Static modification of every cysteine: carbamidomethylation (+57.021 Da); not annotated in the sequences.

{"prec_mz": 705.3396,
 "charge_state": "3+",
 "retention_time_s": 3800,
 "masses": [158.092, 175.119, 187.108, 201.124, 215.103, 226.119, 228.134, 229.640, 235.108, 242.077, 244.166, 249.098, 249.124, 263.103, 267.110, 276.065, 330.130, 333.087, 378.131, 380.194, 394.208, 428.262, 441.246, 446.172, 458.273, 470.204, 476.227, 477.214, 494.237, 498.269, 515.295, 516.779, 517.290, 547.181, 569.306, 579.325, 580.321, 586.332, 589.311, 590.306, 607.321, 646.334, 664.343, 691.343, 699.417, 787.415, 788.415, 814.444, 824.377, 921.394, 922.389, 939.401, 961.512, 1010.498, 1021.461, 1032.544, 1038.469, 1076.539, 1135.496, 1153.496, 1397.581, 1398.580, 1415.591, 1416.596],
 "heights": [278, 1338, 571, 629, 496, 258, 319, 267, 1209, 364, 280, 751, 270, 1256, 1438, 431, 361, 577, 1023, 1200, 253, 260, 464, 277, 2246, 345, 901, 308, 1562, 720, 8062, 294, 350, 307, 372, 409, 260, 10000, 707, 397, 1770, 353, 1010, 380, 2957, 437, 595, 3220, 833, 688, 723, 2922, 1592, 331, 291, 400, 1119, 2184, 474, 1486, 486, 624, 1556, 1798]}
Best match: EHINLGCDVDFDIAGPSVR, probability 99%
Monoisotopic mass: 2112.9899 Da; Precursor mass error: +3.4 ppm; Intensity explained: 90%; Bonds covered: 15 of 18; Residues whose order the peaks leave open: E1-H2, P16-V18
Interpreted peaks:
586.332 → y(6)
515.295 → y(5)
814.444 → y(8)
699.417 → y(7)
939.401 → b(8)
458.273 → y(4)
1076.539 → y(10)
1416.596 → b(12) M+1
607.321 → b(5)
961.512 → y(9)
494.237 → b(4)
1415.591 → b(12)
1153.496 → b(10)
267.110 → b(2)
175.119 → y(1)
263.103 → DF internal
235.108 → DF-CO internal
380.194 → b(3)
1038.469 → b(9)
378.131 → DFD internal
664.343 → b(6)
476.227 → b(4)-H2O
824.377 → b(7)
249.098 → b(2)-H2O
498.269 → y(5)-NH3
589.311 → b(5)-H2O
921.394 → b(8)-H2O
1398.580 → b(12)-H2O M+1
333.087 → GCD internal
187.108 → SV internal
215.103 → DV internal
1397.581 → b(12)-H2O
1135.496 → b(10)-H2O
441.246 → y(4)-NH3
276.065 → CD internal
579.325 → a(5)
569.306 → y(6)-NH3
330.130 → DVD internal
646.334 → b(6)-H2O
470.204 → b(8)²⁺
228.134 → IN internal
477.214 → b(4)-NH3
158.092 → y(1)-NH3
446.172 → LGCD internal
229.640 → y(4)²⁺
226.119 → AGP internal

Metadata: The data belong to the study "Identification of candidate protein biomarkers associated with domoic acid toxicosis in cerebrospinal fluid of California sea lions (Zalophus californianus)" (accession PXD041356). The analysed material came from Zalophus californianus. The protein sample was treated with trypsin for digestion. Data were collected on Orbitrap Fusion Lumos.